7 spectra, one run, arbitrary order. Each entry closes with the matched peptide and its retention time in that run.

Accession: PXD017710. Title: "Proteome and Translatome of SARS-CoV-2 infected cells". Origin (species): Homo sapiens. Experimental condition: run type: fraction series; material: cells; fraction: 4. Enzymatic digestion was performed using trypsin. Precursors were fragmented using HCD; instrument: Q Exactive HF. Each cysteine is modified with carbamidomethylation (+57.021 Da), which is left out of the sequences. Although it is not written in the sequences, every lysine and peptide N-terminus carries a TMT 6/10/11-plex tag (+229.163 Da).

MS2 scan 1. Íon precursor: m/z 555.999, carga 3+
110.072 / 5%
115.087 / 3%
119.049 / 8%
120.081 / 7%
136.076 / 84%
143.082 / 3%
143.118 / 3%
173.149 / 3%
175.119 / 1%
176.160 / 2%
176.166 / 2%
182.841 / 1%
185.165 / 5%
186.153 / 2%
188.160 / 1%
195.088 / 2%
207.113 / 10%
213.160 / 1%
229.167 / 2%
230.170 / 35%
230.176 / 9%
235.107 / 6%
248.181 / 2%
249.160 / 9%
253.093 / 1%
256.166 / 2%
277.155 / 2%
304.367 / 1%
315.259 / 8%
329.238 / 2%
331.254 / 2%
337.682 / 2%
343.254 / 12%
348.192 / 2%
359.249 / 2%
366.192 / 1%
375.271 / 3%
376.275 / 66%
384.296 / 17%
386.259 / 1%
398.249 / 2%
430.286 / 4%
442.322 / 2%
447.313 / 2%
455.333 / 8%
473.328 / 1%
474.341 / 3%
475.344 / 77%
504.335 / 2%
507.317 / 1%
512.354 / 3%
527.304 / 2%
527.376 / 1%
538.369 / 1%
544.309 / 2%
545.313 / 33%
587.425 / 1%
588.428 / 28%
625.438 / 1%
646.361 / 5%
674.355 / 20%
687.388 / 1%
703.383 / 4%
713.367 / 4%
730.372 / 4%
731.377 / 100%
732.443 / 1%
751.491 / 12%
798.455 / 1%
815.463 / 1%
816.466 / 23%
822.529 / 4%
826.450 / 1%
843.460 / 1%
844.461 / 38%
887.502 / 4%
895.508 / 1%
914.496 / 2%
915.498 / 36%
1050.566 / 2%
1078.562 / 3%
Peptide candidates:
1. ISDEGIAYLVK	confident, 99%
Peak annotations:
136.076  Y immonium
185.165  LV-CO internal
207.113  AY-CO internal
213.160  LV internal
230.170  tag ion
235.107  AY internal
249.160  YL-CO internal
277.155  YL internal
315.259  a1
343.254  b1
348.192  IAY internal
359.249  y1-NH3
376.275  y1
430.286  b2
475.344  y2
527.304  b3-H2O
545.313  b3
588.428  y3
646.361  a4
674.355  b4
703.383  a5
713.367  b5-H2O
731.377  b5
751.491  y4
816.466  a6
822.529  y5
826.450  b6-H2O
844.461  b6
887.502  a7
915.498  b7
1050.566  a8
1078.562  b8
Recorded at 105.6 min

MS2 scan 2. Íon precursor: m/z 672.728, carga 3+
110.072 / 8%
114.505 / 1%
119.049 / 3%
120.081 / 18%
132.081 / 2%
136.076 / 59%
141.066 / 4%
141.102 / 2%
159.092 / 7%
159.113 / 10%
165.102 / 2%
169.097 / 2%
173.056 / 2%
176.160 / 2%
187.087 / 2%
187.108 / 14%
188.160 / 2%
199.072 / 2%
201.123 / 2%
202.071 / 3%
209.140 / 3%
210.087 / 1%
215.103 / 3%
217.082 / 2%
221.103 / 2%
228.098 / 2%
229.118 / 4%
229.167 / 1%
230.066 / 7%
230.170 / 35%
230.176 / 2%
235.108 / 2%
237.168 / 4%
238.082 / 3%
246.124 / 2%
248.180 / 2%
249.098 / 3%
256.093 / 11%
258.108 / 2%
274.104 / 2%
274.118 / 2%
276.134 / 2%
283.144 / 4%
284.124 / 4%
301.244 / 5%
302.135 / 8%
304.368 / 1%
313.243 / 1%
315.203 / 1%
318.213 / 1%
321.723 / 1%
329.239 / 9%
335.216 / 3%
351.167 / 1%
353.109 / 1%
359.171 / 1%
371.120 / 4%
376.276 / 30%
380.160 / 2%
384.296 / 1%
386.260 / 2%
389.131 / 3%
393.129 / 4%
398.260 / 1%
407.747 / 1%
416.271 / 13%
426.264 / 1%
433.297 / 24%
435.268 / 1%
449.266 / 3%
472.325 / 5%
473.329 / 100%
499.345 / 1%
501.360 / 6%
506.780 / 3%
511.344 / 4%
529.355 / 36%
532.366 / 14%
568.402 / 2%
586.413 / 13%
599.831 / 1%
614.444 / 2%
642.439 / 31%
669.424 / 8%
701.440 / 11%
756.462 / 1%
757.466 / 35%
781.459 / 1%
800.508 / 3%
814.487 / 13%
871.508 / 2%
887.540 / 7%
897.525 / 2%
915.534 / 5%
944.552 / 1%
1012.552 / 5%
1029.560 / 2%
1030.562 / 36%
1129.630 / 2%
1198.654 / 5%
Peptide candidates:
1. VSLLDGTDVSVDLPK	confident, 99%
Peak annotations:
159.113  VS-CO internal
169.097  VS-H2O internal
173.056  DG internal
187.108  VS internal
199.072  TD-H2O internal
201.123  SL internal
215.103  DV internal
217.082  TD internal
229.118  LD internal
230.170  tag ion
237.168  y2^2+
256.093  DGT-H2O internal
274.104  DGT internal
284.124  DVS-H2O internal
301.244  a1
302.135  DVS internal
329.239  b1
376.276  y1
389.131  DGTD internal
398.260  b2-H2O
416.271  b2
435.268  y6-H2O^2+
473.329  y2
501.360  a3
511.344  b3-H2O
529.355  b3
568.402  y3-H2O
586.413  y3
614.444  a4
642.439  b4
701.440  y4
757.466  b5
800.508  y5
814.487  b6
887.540  y6
897.525  b7-H2O
915.534  b7
1012.552  b8-H2O
1030.562  b8
1129.630  b9
1198.654  b10-H2O
Recorded at 120.2 min

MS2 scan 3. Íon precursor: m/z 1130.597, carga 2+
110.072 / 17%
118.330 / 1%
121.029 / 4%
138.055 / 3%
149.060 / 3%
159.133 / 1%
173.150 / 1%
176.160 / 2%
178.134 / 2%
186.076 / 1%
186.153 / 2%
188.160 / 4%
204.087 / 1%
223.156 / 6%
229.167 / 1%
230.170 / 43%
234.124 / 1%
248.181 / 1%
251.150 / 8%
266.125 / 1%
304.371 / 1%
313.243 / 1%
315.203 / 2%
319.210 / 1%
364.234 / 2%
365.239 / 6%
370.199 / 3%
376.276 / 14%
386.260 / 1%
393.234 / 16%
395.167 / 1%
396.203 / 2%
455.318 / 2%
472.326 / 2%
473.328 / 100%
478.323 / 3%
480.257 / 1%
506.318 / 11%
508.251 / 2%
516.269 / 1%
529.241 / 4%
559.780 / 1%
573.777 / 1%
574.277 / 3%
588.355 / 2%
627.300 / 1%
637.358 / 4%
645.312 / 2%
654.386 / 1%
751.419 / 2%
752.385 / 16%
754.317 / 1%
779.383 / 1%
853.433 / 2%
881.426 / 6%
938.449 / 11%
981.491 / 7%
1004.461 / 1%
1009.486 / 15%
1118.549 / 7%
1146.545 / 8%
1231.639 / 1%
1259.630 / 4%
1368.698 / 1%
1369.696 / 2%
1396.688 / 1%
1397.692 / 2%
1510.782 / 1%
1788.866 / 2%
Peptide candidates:
1. YLMDEGAHLHIYDPK	confident, 99%
Peak annotations:
110.072  H immonium
223.156  HL-CO internal
230.170  tag ion
251.150  HL internal
266.125  GAH internal
364.234  LHI internal
365.239  a1
376.276  y1
393.234  b1
395.167  EGAH internal
455.318  y2-H2O
473.328  y2
478.323  a2
506.318  b2
529.241  HIYD internal
573.777  b8^2+
588.355  y3
637.358  b3
751.419  y4
752.385  b4
853.433  a5
881.426  b5
938.449  b6
981.491  a7
1009.486  b7
1118.549  a8
1146.545  b8
1231.639  a9
1259.630  b9
1368.698  a10
1369.696  a10 isotope
1396.688  b10
1397.692  b10 isotope
Recorded at 81.5 min

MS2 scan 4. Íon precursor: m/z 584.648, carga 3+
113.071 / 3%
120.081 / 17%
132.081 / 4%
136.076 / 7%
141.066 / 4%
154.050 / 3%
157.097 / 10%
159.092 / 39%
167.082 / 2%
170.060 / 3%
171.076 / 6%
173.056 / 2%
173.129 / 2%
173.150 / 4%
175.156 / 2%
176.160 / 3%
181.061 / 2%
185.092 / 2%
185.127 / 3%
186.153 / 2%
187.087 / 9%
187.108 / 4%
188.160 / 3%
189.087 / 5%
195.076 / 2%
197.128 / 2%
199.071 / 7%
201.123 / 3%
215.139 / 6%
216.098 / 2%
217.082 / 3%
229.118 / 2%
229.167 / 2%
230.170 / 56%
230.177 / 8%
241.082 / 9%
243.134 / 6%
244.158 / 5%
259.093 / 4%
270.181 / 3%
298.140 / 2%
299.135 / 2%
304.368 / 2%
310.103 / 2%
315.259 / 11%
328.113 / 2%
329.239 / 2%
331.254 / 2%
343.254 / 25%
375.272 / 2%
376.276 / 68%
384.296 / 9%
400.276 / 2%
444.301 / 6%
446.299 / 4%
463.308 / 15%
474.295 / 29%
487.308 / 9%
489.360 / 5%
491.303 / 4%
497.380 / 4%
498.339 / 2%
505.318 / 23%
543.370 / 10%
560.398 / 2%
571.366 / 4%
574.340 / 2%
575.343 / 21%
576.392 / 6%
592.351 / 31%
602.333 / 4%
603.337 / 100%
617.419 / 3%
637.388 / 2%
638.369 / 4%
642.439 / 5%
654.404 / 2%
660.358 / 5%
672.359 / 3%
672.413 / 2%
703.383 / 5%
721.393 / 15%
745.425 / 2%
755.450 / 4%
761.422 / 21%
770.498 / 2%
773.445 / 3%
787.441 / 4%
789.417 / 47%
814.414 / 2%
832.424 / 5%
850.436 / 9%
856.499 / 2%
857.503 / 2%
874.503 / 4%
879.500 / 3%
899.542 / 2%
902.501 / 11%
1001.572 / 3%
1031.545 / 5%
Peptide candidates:
1. LMEWLEESEK	confident, 99%
Peak annotations:
159.092  W immonium
189.087  ES-CO internal
199.071  ES-H2O internal
215.139  LE-CO internal
217.082  ES internal
230.170  tag ion
241.082  EE-H2O internal
243.134  LE internal
244.158  y2-H2O^2+
259.093  EE internal
315.259  a1
343.254  b1
376.276  y1
446.299  a2
474.295  b2
487.308  y2-H2O
505.318  y2
574.340  y3-H2O
575.343  a3
592.351  y3
603.337  b3
703.383  y4-H2O
721.393  y4
761.422  a4
789.417  b4
832.424  y5-H2O
850.436  y5
874.503  a5
902.501  b5
1031.545  b6
Recorded at 123.7 min

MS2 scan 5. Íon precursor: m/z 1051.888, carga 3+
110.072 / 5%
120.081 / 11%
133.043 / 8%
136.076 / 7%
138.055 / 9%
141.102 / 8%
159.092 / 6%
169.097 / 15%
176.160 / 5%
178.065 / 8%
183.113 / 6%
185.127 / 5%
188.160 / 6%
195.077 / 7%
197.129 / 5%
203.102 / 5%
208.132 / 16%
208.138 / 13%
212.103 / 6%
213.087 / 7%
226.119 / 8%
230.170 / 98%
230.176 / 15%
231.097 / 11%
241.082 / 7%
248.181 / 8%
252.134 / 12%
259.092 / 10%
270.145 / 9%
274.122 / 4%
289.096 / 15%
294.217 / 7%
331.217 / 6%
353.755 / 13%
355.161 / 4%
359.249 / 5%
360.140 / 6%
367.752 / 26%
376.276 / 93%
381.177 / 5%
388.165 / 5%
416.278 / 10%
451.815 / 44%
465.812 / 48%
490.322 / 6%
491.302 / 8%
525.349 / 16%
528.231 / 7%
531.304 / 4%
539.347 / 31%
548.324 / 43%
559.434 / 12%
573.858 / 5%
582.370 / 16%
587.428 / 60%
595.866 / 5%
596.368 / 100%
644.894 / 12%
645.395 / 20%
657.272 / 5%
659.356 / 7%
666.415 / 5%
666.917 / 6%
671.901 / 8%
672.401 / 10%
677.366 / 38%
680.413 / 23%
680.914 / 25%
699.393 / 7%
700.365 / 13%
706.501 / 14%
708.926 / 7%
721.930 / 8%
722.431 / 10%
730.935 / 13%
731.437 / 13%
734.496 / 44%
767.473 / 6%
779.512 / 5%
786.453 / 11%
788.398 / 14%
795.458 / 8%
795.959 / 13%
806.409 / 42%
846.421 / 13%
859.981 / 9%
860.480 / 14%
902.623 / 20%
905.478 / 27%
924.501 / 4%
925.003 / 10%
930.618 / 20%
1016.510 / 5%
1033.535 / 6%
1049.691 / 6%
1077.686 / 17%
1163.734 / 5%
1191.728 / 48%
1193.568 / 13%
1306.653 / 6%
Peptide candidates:
1. KFPVFNPATEEELCQVEEGDK	confident, 99%
Peak annotations:
120.081  F immonium
133.043  C(cam) immonium
141.102  PA-CO internal
169.097  PA internal
197.129  PV internal
203.102  TE-CO internal
212.103  NP internal
213.087  TE-H2O internal
230.170  tag ion
231.097  TE internal
241.082  EE-H2O internal
252.134  PAT-H2O internal
259.092  EE internal
270.145  PAT internal
274.122  LC internal
289.096  CQ internal
294.217  b1^2+
359.249  y1-NH3
360.140  TEE internal
367.752  b2^2+
376.276  y1
388.165  CQV internal
416.278  b3^2+
465.812  b4^2+
491.302  y2
528.231  PATEE internal
539.347  b5^2+
548.324  y3
559.434  a1
587.428  b1
596.368  b6^2+
644.894  b7^2+
657.272  PATEEE internal
659.356  y4-H2O
671.901  b8-NH3^2+
672.401  b8-NH3^2+ isotope
677.366  y4
680.413  b8^2+
680.914  b8^2+ isotope
706.501  a2
721.930  b9-H2O^2+
722.431  b9-H2O^2+ isotope
730.935  b9^2+
731.437  b9^2+ isotope
734.496  b2
786.453  b10-H2O^2+
788.398  y5-H2O
795.458  b10^2+
795.959  b10^2+ isotope
806.409  y5
859.981  b11^2+
860.480  b11^2+ isotope
902.623  a4
905.478  y6
924.501  b12^2+
930.618  b4
1016.510  y7-NH3
1033.535  y7
1049.691  a5
1077.686  b5
1163.734  a6
1191.728  b6
1193.568  y8
1306.653  y9
Recorded at 111.1 min

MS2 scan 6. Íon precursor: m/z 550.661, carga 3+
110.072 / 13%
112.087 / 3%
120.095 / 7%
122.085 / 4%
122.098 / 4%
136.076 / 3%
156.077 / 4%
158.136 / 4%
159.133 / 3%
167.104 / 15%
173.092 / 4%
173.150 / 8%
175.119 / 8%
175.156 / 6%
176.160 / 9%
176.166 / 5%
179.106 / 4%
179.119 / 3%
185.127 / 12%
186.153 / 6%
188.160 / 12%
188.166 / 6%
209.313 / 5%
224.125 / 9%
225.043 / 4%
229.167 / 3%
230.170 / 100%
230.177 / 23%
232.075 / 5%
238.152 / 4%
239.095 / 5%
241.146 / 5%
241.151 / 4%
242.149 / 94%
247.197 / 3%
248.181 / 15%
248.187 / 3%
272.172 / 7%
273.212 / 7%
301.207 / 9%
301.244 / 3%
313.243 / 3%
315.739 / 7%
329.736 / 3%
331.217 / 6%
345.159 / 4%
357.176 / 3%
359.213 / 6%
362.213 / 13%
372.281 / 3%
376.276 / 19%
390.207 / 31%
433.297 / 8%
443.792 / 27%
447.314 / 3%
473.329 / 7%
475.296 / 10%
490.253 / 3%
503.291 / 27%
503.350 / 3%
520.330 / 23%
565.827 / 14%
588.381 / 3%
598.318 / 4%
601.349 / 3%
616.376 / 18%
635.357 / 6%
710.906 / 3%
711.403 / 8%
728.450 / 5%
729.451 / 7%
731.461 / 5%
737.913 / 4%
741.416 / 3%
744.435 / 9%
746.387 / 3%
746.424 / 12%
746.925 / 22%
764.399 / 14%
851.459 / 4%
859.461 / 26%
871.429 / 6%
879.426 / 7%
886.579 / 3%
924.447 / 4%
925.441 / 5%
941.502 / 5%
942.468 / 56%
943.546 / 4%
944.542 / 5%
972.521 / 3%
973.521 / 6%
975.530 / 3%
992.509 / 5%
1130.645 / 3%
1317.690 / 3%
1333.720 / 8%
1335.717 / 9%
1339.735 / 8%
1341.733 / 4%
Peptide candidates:
1. AKLDEDSGK	confident, 99%
Peak annotations:
230.170  tag ion
273.212  a1
301.207  b1
329.736  b2^2+
376.276  y1
433.297  y2
443.792  b4^2+
520.330  y3
565.827  b6^2+
635.357  y4
746.387  y5-H2O
764.399  y5
879.426  y6
886.579  b4
992.509  y7
1130.645  b6
Recorded at 28.5 min

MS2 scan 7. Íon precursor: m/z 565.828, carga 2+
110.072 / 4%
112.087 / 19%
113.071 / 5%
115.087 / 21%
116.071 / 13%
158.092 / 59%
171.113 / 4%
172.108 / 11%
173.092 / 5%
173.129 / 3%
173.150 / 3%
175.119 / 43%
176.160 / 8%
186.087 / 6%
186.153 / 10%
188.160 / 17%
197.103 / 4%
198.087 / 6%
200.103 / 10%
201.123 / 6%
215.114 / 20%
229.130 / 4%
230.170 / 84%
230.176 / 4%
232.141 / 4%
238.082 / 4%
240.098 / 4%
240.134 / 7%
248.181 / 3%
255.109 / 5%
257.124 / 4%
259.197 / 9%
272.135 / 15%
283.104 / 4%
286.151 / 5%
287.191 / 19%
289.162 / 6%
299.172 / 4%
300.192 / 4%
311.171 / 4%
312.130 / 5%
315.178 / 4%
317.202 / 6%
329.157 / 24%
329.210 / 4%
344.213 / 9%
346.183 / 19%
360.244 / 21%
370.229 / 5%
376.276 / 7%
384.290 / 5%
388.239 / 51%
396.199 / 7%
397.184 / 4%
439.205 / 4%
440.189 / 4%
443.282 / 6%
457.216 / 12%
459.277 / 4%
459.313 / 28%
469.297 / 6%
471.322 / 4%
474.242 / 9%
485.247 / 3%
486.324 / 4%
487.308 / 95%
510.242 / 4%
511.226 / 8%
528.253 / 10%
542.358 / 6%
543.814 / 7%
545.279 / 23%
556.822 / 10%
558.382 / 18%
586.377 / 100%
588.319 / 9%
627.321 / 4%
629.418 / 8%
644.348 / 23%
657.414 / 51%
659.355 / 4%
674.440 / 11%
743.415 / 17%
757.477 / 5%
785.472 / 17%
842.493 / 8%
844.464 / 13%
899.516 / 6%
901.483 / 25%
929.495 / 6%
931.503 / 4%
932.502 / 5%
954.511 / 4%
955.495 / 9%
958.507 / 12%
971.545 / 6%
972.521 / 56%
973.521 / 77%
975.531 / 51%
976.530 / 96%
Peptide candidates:
1. GTVVAQGGGR	confident, 99%
Peak annotations:
112.087  R-NH3 immonium
158.092  y1-NH3
171.113  VA internal
172.108  AQ-CO internal
173.129  TV-CO internal
175.119  y1
186.087  QG internal
200.103  AQ internal
201.123  TV internal
215.114  y2-NH3
230.170  tag ion
232.141  y2
257.124  AQG internal
259.197  a1
272.135  y3-NH3
287.191  b1
289.162  y3
299.172  VAQ internal
300.192  TVV internal
329.157  y4-NH3
346.183  y4
360.244  a2
370.229  b2-H2O
388.239  b2
457.216  y5-NH3
459.313  a3
469.297  b3-H2O
474.242  y5
487.308  b3
528.253  y6-NH3
545.279  y6
556.822  precursor-H2O^2+
558.382  a4
586.377  b4
627.321  y7-NH3
629.418  a5
644.348  y7
657.414  b5
743.415  y8
757.477  a6
785.472  b6
842.493  b7
844.464  y9
899.516  b8
Recorded at 12.6 min